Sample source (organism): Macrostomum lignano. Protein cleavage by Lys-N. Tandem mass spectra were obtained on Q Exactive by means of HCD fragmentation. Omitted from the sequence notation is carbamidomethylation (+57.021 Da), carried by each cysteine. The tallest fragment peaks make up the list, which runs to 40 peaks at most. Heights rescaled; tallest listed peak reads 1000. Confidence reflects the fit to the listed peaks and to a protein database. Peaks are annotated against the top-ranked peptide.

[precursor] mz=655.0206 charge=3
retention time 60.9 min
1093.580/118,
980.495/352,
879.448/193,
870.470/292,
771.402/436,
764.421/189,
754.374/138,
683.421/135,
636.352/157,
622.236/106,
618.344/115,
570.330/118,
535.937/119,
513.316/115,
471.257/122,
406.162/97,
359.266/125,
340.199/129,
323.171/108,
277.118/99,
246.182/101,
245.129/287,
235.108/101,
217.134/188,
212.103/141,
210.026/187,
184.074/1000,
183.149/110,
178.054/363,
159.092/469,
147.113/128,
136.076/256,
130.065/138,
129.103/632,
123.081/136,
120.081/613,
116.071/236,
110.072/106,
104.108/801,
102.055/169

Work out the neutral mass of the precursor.
The m/z less the proton mass (1.00728), all multiplied by 3, is 1962.040 Da.

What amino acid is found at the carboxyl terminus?
The residue is lysine (K).

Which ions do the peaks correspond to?
147.11 = y1; 246.18 = y2; 359.27 = y3; 764.42 = y6; 879.45 = y7; 980.50 = y8; 1093.58 = y9; 471.26 = b4; 570.33 = b5; 771.40 = b7; 870.47 = b8; 129.10 = y1-18; 754.37 = b7-17; 406.16 = internal FEE; 102.06 = immonium E; 120.08 = immonium F

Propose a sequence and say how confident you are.
#1 KINDVSNVLTDFEELVK	very high

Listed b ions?
b4, b5, b7 and b8.

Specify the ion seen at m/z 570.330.
The ion observed at m/z 570.330 is b5. It represents the first 5 residues (KINDV), charge 1+.

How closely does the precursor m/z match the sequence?
Calculation gives m/z 655.0176, hence an error of +4.6 ppm.